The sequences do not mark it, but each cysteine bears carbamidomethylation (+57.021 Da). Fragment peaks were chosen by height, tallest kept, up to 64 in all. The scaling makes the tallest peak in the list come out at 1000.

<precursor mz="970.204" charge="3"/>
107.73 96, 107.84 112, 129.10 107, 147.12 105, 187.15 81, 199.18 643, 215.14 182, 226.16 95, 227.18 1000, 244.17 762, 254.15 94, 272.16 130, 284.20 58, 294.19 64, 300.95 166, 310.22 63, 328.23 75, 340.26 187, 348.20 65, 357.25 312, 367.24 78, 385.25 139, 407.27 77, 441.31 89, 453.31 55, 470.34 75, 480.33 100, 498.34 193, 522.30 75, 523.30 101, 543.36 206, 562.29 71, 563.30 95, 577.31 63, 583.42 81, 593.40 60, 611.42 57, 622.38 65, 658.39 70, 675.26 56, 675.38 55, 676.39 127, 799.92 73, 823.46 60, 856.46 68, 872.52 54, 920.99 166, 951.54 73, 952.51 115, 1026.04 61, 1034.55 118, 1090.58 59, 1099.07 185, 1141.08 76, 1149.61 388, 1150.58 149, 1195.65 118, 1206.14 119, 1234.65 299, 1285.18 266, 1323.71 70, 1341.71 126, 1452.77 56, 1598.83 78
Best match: LLLTGLTEQVELFQQGHETIDSVLPK (very strong, 99%)
Modifications: none; Calculated monoisotopic mass: 2907.5593 Da; Matched intensity: 79%; Bond coverage: 18 of 25; Taxon: Carnobacterium maltaromaticum; Residues the ladder does not order: Q9-V10, F13-Q14, G16-E18, T19-I20, S22-V23
What each peak is: 129.10 -> y1-H2O | 147.12 -> y1 | 187.15 -> int. LT-CO | 199.18 -> a2 | 215.14 -> int. LT | 226.16 -> y2-H2O | 227.18 -> b2 | 244.17 -> y2 | 254.15 -> int. LTG-H2O | 272.16 -> int. LTG | 310.22 -> int. VLP | 328.23 -> int. LLT | 340.26 -> b3 | 357.25 -> y3 | 385.25 -> int. LLTG | 441.31 -> b4 | 470.34 -> a5 | 480.33 -> b5-H2O | 498.34 -> b5 | 543.36 -> y5 | 583.42 -> a6 | 593.40 -> b6-H2O | 611.42 -> b6 | 658.39 -> y6 | 799.92 -> y14++ | 856.46 -> y15++ | 872.52 -> y8 | 920.99 -> y16++ | 1026.04 -> y18-NH3++ | 1034.55 -> y18++ | 1090.58 -> y19-NH3++ | 1099.07 -> y19++ | 1141.08 -> y20-NH3++ | 1149.61 -> y20++ | 1195.65 -> y11 | 1206.14 -> y21++ | 1234.65 -> y22++ | 1285.18 -> y23++ | 1323.71 -> y12 | 1341.71 -> y24++ | 1598.83 -> y14

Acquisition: Experimental condition: material: bacterial cells; medium: meat simulation medium; time: exponential growth phase. The peptides result from digestion with trypsin. Instrument: Q Exactive HF-X; fragmentation: HCD.